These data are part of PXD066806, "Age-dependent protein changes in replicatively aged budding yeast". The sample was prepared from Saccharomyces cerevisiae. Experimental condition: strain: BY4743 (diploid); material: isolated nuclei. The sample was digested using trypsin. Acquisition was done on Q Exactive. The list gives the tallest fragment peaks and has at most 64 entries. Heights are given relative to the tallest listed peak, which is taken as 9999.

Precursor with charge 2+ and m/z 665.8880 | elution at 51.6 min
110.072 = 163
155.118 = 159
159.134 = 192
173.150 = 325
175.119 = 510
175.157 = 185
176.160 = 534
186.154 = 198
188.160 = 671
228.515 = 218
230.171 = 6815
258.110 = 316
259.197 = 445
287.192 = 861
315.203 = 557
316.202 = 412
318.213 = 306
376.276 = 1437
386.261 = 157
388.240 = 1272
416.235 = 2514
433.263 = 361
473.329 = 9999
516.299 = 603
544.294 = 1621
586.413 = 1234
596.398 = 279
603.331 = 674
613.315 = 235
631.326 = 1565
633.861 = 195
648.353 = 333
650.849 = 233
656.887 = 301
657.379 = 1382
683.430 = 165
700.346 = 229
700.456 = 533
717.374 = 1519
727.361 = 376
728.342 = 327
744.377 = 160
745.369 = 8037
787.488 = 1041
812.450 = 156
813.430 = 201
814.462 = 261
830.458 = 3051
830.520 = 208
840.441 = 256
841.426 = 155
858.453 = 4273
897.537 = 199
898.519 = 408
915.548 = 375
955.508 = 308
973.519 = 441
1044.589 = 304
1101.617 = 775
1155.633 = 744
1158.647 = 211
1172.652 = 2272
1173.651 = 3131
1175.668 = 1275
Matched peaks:
376.276	y1
473.329	y2
586.413	y3
700.456	y4
787.488	y5
915.548	y6
1044.589	y7
287.192	b1
416.235	b2
544.294	b3
631.326	b4
745.369	b5
858.453	b6
955.508	b7
683.430	y4-NH3
897.537	y6-H2O
898.519	y6-NH3
613.315	b4-H2O
727.361	b5-H2O
728.342	b5-NH3
840.441	b6-H2O
841.426	b6-NH3
259.197	a1
388.240	a2
516.299	a3
603.331	a4
717.374	a5
830.458	a6
656.887	prec-H2O^2+
657.379	prec-NH3^2+
258.110	internal EQ
230.171	tag ion
Proposed peptide: (+229.16)-GEQSNLPK(+229.16), probability 0.99
PTMs: a TMT 6/10/11-plex tag on the N-terminus and a TMT 6/10/11-plex tag on K8; Elemental formula: C52[13C]8H101N13[15N]2O18; Calculated mass: 1329.7658 Da; Precursor error: -3.3 ppm; Bond coverage: 7 of 7; Protein's organism: Saccharomyces cerevisiae; Precursor neutral mass: 1329.761 Da; Residues whose order the peaks leave open: none